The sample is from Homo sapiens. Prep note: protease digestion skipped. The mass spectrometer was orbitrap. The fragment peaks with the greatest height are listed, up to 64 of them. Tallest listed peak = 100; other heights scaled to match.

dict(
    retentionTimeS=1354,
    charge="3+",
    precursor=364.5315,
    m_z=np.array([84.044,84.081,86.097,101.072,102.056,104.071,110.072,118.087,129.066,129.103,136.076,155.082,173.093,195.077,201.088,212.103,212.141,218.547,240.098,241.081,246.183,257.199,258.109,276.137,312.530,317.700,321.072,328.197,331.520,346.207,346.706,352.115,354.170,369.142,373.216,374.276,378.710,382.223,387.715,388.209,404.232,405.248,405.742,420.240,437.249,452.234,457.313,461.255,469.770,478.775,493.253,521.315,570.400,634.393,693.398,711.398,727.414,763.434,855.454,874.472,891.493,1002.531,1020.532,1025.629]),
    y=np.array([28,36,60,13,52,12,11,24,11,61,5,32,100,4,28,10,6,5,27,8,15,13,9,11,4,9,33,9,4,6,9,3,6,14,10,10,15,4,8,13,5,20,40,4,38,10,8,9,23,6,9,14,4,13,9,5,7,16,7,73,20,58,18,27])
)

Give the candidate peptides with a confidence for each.
AEQEIM[+15.9949]KKV
Confidence in the match: 0.99
Other possibilities: none

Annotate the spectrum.
mz,ion
84.044,Imm-E-H2O
84.081,Imm-K-NH3
86.097,Imm-L/I
101.072,Imm-Q
102.056,Imm-E
118.087,y1
173.093,a2
201.088,b2
240.098,internal EQ-H2O
246.183,y2
257.199,internal KK
258.109,internal EQ
276.137,internal M[+15.9949]K
317.700,y5++
373.216,y6-H2O++
374.276,y3
382.223,y6++
404.232,internal M[+15.9949]KK
437.249,y7-H2O++
457.313,y4-CH4SO
521.315,y4
570.400,y5-CH4SO
634.393,y5
763.434,y6
874.472,y7-NH3
891.493,y7
1002.531,y8-H2O
1020.532,y8

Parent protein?
Insulin-like growth factor 2 mRNA-binding protein 1 (IGF2BP1, Q9NZI8), residues 339 to 347.